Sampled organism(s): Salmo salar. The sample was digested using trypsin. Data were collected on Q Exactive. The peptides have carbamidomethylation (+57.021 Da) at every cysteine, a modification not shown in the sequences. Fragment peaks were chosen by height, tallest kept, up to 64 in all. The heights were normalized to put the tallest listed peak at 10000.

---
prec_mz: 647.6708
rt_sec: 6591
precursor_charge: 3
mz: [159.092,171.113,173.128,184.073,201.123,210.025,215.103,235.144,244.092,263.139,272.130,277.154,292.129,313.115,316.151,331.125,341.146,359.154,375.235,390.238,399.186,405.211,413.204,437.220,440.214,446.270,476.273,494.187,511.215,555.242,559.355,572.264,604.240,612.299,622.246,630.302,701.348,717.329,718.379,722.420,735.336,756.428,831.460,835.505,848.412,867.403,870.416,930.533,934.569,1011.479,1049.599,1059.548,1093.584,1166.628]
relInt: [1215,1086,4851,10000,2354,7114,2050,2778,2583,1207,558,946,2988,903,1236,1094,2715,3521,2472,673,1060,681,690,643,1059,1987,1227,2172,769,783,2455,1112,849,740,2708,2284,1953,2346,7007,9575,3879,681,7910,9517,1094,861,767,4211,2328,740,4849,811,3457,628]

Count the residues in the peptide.
17 residues in total.

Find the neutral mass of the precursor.
Take the m/z, subtract 1.00728, multiply what remains by 3, and you get 1939.991 Da.

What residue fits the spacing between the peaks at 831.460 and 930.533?
The separation is 99.073, consistent with valine (V) at residue mass 99.068.

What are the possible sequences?
SGGEYQLIYVLNQDTIK (confidence 99%)

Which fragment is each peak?
b3-H2O at 184.073, int GGE at 244.092, b4-H2O at 313.115, b4 at 331.125, int LIY at 390.238, int YQL at 405.211, y4 at 476.273, b5 at 494.187, b6-H2O at 604.240, b6 at 622.246, y6-NH3 at 701.348, b7-H2O at 717.329, y6 at 718.379, b7 at 735.336, y7 at 831.460, b8 at 848.412, y8 at 930.533, b9 at 1011.479, y9 at 1093.584
Further peaks fit a co-eluting peptide: GSVDVLYLALSR [z=2] - b4 at 359.154, y3 at 375.235, y4 at 446.270, y5 at 559.355, y6 at 722.420, y7 at 835.505, y8 at 934.569, y9 at 1049.599